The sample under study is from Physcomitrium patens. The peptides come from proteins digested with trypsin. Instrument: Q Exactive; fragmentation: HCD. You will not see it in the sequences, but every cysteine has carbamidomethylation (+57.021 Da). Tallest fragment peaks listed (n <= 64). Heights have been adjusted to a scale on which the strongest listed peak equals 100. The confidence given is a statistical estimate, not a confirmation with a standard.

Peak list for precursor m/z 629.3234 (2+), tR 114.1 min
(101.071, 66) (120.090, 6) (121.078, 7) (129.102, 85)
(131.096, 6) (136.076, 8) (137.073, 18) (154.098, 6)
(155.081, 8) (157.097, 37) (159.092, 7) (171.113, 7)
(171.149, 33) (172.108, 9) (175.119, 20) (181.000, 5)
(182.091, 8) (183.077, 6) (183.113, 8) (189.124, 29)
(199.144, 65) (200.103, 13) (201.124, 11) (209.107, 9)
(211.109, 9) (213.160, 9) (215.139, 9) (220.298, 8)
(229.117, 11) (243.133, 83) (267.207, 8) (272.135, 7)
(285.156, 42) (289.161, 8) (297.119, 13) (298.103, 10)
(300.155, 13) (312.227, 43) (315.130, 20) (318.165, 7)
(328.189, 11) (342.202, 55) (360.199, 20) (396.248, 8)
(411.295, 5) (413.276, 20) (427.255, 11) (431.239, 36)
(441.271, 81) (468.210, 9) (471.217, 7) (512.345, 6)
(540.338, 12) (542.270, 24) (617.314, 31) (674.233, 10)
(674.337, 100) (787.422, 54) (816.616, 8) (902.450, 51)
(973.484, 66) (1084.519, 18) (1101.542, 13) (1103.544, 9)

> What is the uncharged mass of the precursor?
Computed: 1256.632 Da. Method: (m/z − 1.00728) × 2.

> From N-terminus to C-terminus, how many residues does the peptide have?
Number of residues: 12.

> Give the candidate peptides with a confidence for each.
GVQADLGWAANR (secure)

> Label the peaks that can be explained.
101.07 imm Q, 129.10 a2, 157.10 b2, 159.09 imm W, 171.11 int. LG, 172.11 int. QA-CO, 175.12 y1, 200.10 int. QA, 201.12 int. DL-CO, 229.12 int. DL, 272.14 y2-NH3, 285.16 b3, 289.16 y2, 300.16 int. ADL, 315.13 int. QAD, 360.20 y3, 431.24 y4, 471.22 b5, 542.27 y10-H2O++, 617.31 y5, 674.34 y6, 787.42 y7, 902.45 y8, 973.48 y9, 1084.52 y10-NH3, 1101.54 y10

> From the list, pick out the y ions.
y1, y2, y3, y4, y5, y6, y7, y8, y9 and y10.

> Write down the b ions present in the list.
b2, b3 and b5.